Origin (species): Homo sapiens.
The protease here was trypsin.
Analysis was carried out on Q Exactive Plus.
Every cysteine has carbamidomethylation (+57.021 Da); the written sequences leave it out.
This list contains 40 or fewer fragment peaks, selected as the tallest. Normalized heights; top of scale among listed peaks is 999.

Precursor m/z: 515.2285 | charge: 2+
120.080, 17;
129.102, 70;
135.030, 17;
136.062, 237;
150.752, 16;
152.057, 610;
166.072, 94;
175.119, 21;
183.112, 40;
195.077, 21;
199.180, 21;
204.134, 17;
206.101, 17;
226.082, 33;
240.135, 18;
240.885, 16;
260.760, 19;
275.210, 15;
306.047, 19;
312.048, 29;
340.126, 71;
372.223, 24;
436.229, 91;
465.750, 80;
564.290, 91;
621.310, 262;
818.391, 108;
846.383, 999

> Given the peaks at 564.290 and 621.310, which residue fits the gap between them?
The gap comes to 57.020. The residue that fits is glycine (G), residue mass 57.021.

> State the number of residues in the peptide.
Residue count: 11.

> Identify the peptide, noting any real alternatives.
LS[+79.9663]GAGGAGGFR
Chance of being right: 99%

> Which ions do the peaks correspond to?
  120.080 immonium F
  175.119 y1
  183.112 b2-98
  240.135 b3-98
  436.229 y4
  564.290 y6
  621.310 y7
  818.391 y10-98

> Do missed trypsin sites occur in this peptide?
None were missed.